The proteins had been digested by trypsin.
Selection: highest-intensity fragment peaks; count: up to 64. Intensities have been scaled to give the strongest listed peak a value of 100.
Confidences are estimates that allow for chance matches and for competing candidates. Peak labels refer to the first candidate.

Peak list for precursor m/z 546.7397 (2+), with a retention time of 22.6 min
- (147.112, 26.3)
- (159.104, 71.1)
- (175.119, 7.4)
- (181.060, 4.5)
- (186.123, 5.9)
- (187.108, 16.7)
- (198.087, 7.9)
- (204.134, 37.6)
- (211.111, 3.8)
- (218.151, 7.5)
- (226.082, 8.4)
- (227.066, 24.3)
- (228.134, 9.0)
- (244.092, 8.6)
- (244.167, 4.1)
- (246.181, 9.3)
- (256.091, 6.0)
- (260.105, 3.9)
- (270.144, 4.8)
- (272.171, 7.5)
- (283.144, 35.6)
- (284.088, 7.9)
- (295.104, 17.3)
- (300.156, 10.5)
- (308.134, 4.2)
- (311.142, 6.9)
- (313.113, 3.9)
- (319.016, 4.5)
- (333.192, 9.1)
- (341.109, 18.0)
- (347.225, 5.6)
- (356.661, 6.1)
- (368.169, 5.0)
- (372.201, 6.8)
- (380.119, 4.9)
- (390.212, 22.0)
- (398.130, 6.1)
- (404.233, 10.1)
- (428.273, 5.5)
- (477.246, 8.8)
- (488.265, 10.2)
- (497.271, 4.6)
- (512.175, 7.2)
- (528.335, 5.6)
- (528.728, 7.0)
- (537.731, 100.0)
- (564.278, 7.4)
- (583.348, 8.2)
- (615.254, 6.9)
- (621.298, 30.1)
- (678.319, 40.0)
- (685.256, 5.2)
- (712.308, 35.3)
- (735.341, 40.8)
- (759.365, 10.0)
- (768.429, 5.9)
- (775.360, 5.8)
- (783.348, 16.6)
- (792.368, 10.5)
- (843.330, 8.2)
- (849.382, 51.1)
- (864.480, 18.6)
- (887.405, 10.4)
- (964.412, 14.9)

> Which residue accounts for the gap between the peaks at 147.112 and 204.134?
The observed gap, 57.022, agrees with the residue mass of glycine (G), 57.021.

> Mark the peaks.
147.112 = y1 +K | 204.134 = y2 +G | 390.212 = y3 +W | 477.246 = y4 +S | 564.278 = y5 +S | 621.298 = y6 +G | 678.319 = y7 +G | 735.341 = y8 +G | 368.169 = y8²⁺ | 792.368 = y9 +G | 849.382 = y10 +G | 964.412 = y11 +D | 244.092 = b2 +QD | 186.123 = y2-H2O | 187.108 = y2-NH3 | 372.201 = y3-H2O | 226.082 = b2-H2O | 227.066 = b2-NH3 | 284.088 = b3-NH3 | 341.109 = b4-NH3 | 398.130 = b5-NH3 | 512.175 = b7-NH3 | 685.256 = b9-H2O | 537.731 = precursor-H2O²⁺

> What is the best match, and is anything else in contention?
QDGGGGGSSWGK
Estimated confidence: secure, 99%
Lower-ranked matches: none found

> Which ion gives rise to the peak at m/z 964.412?
The peak at m/z 964.412 belongs to y11, i.e. the last 11 residues (DGGGGGSSWGK), charge 1+.

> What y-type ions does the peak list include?
y1, y2, y3, y4, y5, y6, y7, y8, y9, y10 and y11.

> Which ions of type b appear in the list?
b2.